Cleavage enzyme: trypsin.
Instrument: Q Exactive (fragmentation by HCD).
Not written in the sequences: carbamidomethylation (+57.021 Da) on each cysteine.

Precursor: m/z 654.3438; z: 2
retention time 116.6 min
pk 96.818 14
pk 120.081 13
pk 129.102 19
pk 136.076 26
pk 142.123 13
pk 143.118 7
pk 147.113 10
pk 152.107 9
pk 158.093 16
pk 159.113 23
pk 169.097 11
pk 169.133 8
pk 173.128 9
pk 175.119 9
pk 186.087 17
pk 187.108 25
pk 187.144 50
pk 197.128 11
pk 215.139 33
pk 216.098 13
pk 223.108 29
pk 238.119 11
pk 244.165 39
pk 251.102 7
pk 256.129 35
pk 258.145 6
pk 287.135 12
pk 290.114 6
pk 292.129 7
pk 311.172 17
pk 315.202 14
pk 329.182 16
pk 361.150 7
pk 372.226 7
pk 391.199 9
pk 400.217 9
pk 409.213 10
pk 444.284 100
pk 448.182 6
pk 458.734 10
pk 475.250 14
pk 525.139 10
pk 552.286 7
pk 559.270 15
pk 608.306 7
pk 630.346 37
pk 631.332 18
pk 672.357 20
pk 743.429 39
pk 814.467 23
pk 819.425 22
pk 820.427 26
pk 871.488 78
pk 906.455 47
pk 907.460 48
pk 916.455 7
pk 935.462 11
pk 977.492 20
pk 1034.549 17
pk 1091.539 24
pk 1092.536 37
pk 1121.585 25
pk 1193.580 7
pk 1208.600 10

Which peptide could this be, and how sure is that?
VSSYGALADPSLK
Chance of being right: 99%

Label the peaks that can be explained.
y1 = 147.113; y4 = 444.284; y6 = 630.346; y7 = 743.429; y8 = 814.467; y9 = 871.488; y10 = 1034.549; y11 = 1121.585; b2 = 187.108; y1-H2O = 129.102; y11-H2O²⁺ = 552.286; b2-H2O = 169.097; b3-H2O = 256.129; a2 = 159.113; YGA internal = 292.129; immonium Y = 136.076

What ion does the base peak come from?
m/z 444.284 is identified as y4, representing the last 4 residues (PSLK), charge 1+.